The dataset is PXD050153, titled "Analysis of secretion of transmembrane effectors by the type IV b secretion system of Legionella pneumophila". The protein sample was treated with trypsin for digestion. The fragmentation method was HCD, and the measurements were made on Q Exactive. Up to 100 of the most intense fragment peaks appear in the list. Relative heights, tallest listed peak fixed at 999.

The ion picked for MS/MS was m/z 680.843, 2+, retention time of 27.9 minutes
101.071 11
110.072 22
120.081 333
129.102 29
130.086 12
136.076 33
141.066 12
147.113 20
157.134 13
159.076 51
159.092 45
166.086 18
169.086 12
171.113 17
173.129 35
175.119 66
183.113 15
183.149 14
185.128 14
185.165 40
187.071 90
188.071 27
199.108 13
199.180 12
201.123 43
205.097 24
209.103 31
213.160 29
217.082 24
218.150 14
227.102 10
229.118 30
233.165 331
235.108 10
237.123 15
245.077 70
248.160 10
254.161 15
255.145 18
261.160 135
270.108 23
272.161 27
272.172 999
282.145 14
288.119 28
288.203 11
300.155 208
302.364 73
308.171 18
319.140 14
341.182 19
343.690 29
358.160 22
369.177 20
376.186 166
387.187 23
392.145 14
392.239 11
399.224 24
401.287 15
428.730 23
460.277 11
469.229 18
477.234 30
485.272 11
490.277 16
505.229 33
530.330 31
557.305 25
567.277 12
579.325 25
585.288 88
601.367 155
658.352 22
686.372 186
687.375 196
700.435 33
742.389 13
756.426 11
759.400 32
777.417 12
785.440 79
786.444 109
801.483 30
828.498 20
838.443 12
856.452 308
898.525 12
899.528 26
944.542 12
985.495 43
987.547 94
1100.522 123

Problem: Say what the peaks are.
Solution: 175.119 y1 +R | 272.172 y2 +P | 557.305 y5 +GLD | 658.352 y6 +T | 759.400 y7 +T | 856.452 y8 +P | 428.730 y8 2+ | 985.495 y9 +E | 1100.522 y10 +D | 261.160 b2 +FL | 376.186 b3 +D | 505.229 b4 +E | 254.161 y2-H2O | 255.145 y2-NH3 | 838.443 y8-H2O | 233.165 a2 | 477.234 a4 | 141.066 int(TG-H2O) | 159.076 int(TG) | 171.113 int(GL) | 199.108 int(PT) | 201.123 int(LD-CO) | 217.082 int(DE-CO) | 227.102 int(EP) | 229.118 int(LD) | 245.077 int(DE) | 272.161 int(TGL) | 282.145 int(PTT-H2O) | 300.155 int(PTT) | 358.160 int(LDE) | 387.187 int(TGLD) | 585.288 int(PTTGLD) | 120.081 Imm-F

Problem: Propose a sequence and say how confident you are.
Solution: FLDEPTTGLDPR (firm)

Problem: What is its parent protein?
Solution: ATP-binding cassette domain-containing protein (ttg2A_2, A0A129CZR0), residues 165 to 176; the same sequence is also encoded elsewhere (other genes: 4).

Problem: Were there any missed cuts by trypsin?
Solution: The peptide contains none.